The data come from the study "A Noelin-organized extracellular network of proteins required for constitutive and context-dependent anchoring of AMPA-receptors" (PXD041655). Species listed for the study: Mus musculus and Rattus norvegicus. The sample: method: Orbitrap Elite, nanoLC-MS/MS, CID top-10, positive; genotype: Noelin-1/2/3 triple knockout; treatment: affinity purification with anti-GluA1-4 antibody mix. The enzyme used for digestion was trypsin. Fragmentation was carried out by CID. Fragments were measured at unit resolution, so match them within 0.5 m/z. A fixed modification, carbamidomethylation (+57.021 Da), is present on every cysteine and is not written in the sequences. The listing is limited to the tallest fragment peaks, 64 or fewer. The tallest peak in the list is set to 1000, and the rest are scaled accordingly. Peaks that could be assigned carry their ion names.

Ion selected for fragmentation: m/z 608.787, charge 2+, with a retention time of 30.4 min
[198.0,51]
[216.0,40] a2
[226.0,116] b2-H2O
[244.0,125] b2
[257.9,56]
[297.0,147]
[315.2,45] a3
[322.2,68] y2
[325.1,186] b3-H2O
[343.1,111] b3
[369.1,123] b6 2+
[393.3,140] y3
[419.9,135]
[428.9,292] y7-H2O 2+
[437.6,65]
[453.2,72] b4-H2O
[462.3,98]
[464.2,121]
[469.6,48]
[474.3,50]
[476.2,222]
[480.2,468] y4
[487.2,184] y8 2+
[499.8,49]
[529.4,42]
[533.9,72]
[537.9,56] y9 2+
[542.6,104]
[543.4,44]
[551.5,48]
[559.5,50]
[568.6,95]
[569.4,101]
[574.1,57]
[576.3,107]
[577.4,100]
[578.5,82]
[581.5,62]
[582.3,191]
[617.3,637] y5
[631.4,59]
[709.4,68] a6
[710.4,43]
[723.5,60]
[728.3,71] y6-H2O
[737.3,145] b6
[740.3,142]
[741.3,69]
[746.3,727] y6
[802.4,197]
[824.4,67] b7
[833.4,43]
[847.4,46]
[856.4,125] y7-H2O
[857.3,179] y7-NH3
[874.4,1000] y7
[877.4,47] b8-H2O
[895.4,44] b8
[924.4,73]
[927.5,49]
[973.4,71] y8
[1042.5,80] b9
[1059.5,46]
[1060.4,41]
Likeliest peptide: [+27.9949]-NTVQEHSAFR
Conf.: leaning
Also possible: NT[+27.9949]VQEHSAFR [doubtful]
The doubt is over which residue is modified.